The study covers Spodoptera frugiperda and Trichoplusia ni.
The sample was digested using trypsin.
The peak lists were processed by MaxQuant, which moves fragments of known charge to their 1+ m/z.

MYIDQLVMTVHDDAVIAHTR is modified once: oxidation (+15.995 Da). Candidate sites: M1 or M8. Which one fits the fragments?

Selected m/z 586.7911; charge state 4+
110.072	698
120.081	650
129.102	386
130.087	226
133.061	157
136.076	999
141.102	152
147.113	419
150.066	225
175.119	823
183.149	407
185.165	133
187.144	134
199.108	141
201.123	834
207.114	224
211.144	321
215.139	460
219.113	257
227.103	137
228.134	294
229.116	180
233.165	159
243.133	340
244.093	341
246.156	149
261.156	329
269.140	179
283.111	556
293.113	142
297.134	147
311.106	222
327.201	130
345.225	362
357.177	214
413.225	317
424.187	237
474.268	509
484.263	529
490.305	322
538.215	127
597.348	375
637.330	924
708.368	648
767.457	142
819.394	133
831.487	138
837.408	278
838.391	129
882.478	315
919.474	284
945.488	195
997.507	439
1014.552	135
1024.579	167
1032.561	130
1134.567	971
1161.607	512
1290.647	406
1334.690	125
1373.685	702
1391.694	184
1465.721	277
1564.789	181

The signal assigned to b2 at 311.106, b3 at 424.187 and y13 at 1465.721 is compatible with M1 and not with M8. Assigned site M1: M[+15.9949]YIDQLVMTVHDDAVIAHTR.

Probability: 99%
Peak identities:
| m/z | ion |
|---|---|
| 175.119 | y1 |
| 413.225 | y3 |
| 207.114 | y3 2+ |
| 484.263 | y4 |
| 597.348 | y5 |
| 767.457 | y7 |
| 882.478 | y8 |
| 997.507 | y9 |
| 1134.567 | y10 |
| 1334.690 | y12 |
| 1465.721 | y13 |
| 1564.789 | y14 |
| 311.106 | b2 |
| 424.187 | b3 |
| 283.111 | a2 |
| 357.177 | internal IDQ |
| 110.072 | imm H |
| 136.076 | imm Y |